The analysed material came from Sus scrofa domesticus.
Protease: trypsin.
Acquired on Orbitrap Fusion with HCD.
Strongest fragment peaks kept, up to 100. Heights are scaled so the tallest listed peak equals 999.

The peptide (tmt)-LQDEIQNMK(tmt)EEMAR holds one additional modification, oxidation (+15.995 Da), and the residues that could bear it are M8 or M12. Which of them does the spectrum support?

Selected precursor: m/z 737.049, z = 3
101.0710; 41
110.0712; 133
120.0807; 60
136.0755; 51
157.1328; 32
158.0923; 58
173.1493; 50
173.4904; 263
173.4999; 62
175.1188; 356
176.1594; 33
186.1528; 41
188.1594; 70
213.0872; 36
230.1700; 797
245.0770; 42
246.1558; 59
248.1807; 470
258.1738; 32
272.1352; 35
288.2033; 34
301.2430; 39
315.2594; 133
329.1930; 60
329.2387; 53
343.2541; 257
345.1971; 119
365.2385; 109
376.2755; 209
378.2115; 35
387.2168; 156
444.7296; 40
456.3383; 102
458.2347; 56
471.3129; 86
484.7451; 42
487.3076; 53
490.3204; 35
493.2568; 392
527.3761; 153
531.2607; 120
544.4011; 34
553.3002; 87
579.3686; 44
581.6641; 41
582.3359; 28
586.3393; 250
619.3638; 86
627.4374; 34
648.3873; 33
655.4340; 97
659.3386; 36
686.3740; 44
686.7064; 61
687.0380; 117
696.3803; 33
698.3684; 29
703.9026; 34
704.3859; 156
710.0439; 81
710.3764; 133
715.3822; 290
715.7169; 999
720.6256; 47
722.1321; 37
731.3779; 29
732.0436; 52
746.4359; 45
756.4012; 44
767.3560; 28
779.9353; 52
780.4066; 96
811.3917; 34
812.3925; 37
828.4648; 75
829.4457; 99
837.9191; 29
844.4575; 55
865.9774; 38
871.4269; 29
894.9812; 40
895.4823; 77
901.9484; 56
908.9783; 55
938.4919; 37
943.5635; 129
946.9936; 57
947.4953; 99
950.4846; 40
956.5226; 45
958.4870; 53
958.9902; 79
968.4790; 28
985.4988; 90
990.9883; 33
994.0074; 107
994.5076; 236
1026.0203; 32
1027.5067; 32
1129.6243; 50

Ion evidence (b9 2+ at 779.9353, b10 2+ at 844.4575 and b11 2+ at 908.9783) fits M12, not M8. The site is M12, and the peptide is written (tmt)-LQDEIQNMK(tmt)EEM(ox)AR.

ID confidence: good, 95%
Annotated peaks: 175.1188 -> y1, 246.1558 -> y2, 343.2541 -> b1, 471.3129 -> b2, 586.3393 -> b3, 715.3822 -> b4, 828.4648 -> b5, 956.5226 -> b6, 779.9353 -> b9 2+, 844.4575 -> b10 2+, 908.9783 -> b11 2+, 158.0923 -> y1-NH3, 329.1930 -> y3-CH4SO, 458.2347 -> y4-CH4SO, 315.2594 -> a1, 715.7169 -> parent-CH4SO 3+, 731.3779 -> parent-NH3 3+, 101.0710 -> imm Q, 230.1700 -> intact tag